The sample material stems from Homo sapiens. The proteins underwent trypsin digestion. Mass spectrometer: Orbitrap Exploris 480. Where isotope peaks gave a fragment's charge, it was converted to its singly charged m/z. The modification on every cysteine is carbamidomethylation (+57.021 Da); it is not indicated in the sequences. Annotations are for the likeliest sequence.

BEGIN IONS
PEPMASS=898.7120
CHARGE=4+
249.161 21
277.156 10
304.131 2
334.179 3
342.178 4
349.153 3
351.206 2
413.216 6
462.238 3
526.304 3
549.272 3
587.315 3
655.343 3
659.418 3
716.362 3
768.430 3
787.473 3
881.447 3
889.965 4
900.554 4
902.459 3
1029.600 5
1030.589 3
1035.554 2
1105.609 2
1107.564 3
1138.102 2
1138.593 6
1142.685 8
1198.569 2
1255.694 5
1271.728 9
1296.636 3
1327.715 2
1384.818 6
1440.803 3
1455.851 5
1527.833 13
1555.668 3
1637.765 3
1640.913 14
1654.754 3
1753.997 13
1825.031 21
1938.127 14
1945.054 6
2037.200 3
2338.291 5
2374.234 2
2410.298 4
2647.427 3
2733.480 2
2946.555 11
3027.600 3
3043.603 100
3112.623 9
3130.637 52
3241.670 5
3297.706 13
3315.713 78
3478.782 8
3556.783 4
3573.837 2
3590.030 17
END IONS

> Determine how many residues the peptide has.
32 residues.

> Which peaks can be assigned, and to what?
y_10 at 1327.715, y_11 +I at 1440.803, y_12 +S at 1527.833, y_13 +L at 1640.913, y_14 +L at 1753.997, y_15 +A at 1825.031, y_16 +L at 1938.127, y_17 +V at 2037.200, y_20 +EGD at 2338.291, y_22(2+) +TA at 1255.694, y_23 +H at 2647.427, y_26 +PDS at 2946.555, y_27 +P at 3043.603, y_28 +S at 3130.637, y_30 +GQ at 3315.713, y_31 +Y at 3478.782, b_2 +LY at 277.156, b_3 +G at 334.179, b_4 +Q at 462.238, b_5 +S at 549.272, b_15 at 1555.668, b_16 +V at 1654.754, y_28-18 at 3112.623, y_29-17 at 3241.670, y_30-18 at 3297.706, a_2 at 249.161, internal-YGQ at 349.153

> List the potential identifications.
LYGQSPPDSHTAEGDVLALLSICQWRPQALLR, firm, 99%

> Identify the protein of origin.
Three-prime repair exonuclease 1 (TREX1, Q9NSU2), residues 186 to 217.

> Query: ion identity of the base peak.
m/z 3043.603 is identified as y_27, representing the last 27 residues (PPDSHTAEGDVLALLSICQWRPQALLR), charge 1+.

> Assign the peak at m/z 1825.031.
The ion y_15 gives the peak at m/z 1825.031; it corresponds to the last 15 residues (ALLSICQWRPQALLR), charge 1+.

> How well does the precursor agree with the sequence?
The error is -3.2 ppm, given a calculated m/z of 898.7149.